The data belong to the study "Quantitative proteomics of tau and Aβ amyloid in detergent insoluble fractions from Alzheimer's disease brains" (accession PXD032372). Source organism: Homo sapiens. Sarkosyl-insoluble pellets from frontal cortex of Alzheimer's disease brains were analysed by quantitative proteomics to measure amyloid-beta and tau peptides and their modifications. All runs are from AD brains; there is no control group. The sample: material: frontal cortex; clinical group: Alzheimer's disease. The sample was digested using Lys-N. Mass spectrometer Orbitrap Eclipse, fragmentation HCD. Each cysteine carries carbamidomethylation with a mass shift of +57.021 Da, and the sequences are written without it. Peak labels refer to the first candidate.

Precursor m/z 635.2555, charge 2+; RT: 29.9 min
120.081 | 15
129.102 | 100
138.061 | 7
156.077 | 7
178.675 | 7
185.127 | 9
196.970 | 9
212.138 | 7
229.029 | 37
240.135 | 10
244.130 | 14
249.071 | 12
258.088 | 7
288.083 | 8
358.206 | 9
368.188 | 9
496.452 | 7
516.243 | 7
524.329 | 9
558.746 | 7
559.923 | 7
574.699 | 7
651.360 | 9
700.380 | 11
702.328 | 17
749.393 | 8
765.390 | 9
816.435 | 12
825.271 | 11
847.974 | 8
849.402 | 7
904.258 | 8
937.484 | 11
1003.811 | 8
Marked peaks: y2+ +DD (249.071) | y7+ (825.271) | b3+ +KTQ (358.206) | b6+ +SPC (702.328) | b7+ +F (849.402) | b2-H2O+ (212.138) | immonium F (120.081)
Suggested sequence: KTQSPCFGDDD, firm, 99%
Chemical formula: C51H76N14O22S | Error: -1.2 ppm | Share of listed intensity explained: 18% | Organism: Homo sapiens | Cleavage: one end was not made by the enzyme | Order not fixed by the main ion series: K1-Q3, P5-C6, G8-D9